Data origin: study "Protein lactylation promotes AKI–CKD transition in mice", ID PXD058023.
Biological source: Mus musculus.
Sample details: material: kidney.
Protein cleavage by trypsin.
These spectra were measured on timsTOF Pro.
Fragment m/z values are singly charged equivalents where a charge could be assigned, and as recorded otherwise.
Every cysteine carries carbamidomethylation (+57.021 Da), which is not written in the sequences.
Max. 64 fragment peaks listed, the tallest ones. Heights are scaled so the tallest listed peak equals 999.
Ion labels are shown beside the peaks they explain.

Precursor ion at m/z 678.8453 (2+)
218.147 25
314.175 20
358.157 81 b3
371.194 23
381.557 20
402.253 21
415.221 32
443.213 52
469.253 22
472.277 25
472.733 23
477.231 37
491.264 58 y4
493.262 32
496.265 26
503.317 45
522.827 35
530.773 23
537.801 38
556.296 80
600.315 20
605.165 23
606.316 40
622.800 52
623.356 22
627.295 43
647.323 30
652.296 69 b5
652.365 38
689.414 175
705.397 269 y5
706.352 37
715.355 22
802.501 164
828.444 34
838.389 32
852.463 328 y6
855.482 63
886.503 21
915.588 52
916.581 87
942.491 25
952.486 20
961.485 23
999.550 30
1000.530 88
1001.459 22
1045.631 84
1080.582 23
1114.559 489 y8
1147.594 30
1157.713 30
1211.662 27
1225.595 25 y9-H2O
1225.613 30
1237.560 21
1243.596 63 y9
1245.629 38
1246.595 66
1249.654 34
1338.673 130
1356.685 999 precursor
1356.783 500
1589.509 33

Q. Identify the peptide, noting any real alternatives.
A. LEDFFK(hib)NMVK
Confidence: probable, 90%
Competing matches: none

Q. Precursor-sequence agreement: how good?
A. By calculation the m/z is 678.8470, which means an error of -2.6 ppm.

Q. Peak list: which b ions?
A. b3 and b5.

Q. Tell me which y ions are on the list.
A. y4, y5, y6, y8 and y9.